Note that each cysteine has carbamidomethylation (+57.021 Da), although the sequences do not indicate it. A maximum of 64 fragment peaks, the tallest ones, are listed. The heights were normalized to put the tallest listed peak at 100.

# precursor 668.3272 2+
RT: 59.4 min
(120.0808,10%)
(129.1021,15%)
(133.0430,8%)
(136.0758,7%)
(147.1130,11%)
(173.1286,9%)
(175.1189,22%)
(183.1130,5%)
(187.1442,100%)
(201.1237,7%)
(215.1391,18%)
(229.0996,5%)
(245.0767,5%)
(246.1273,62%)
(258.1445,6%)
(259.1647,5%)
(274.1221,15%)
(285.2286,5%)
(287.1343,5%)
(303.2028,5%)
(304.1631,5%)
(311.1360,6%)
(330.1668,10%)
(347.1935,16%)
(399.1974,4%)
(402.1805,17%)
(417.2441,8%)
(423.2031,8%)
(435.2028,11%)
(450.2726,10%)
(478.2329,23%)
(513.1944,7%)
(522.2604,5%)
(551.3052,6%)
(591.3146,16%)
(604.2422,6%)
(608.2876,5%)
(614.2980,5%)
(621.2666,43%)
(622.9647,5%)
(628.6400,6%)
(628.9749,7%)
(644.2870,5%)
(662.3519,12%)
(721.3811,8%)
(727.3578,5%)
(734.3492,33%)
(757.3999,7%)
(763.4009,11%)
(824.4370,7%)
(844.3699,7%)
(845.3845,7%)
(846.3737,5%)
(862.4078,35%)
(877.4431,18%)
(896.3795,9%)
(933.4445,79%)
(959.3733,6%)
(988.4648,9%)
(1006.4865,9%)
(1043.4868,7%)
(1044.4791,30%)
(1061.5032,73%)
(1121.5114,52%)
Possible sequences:
1. TLDENTALMAEK | 0.99
Mods: none | Theoretical neutral mass: 1334.6388 Da | Bond coverage: 9 of 11 | Observed mass: 1334.640 Da | Residues the ladder does not order: T1-L2, A10-E11
Peak identities: y1-H2O (129.10) | y1 (147.11) | a2 (187.14) | b2 (215.14) | y2-H2O (258.14) | int(NTA) (287.13) | b3 (330.17) | y3 (347.19) | y4 (478.23) | y5 (591.31) | y6 (662.35) | y7 (763.40) | y8 (877.44) | y9-H2O (988.46) | y9 (1006.49) | y10 (1121.51)
Another precursor seems to contribute: CLQAQIGEMER (2+), giving y1 (175.12) | b2 (274.12) | y2 (304.16) | b3 (402.18) | y3 (435.20) | y5 (621.27) | y6 (734.35) | y7 (862.41) | y8 (933.44) | y9 (1061.50)

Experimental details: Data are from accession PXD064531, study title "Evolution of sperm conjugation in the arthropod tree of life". Sample details: organism: Cuerna striata; material: spermatostyles (pooled from several males); extract: SDS-PAGE gel slice, in-gel tryptic digest; fraction: gel slice 2. For digestion, trypsin was used. MS/MS acquired on Orbitrap Fusion Lumos.